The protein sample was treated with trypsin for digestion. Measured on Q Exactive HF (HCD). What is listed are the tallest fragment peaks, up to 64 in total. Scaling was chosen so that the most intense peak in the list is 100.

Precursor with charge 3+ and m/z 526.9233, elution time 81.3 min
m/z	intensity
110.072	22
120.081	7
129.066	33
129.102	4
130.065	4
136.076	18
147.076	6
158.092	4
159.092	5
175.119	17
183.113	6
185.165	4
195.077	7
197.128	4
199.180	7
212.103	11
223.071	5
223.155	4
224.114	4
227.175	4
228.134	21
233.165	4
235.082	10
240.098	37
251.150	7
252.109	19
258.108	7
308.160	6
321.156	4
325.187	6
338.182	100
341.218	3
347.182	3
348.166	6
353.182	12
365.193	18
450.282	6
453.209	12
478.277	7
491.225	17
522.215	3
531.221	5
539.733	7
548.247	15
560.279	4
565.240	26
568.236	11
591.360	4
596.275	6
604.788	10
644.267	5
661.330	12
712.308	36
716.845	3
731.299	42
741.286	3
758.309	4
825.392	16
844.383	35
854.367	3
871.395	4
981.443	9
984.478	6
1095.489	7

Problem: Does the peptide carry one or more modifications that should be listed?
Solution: No modifications to list.

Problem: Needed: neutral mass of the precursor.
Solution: 1577.748 Da, the result of (m/z minus 1.00728) times 3.

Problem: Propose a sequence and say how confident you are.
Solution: EQLLNHLYDDYR
Probability correct: 0.99

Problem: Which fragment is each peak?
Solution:
  338.182 y2
  731.299 y5
  240.098 b2-H2O
  844.383 y6
  110.072 imm. H
  252.109 internal-NH
  136.076 imm. Y
  365.193 internal-LNH
  491.225 y7(2+)
  175.119 y1
  548.247 y8(2+)
  453.209 y3
  661.330 y10(2+)
  353.182 b3-H2O
  568.236 y4
  604.788 y9(2+)
  981.443 y7
  478.277 internal-LLNH
  251.150 internal-HL
  199.180 internal-LL-CO
  1095.489 y8
  539.733 y8-NH3(2+)
  258.108 b2
  596.275 y9-NH3(2+)
  227.175 internal-LL
  158.092 y1-NH3
  224.114 internal-NH-CO
  223.155 internal-HL-CO
  321.156 y2-NH3
  716.845 y11-NH3(2+)
Looks chimeric with: AGVLFGMSDR (2+), giving b2 129.066, b3 228.134, b4 341.218, y5 565.240, y6 712.308, y7 825.392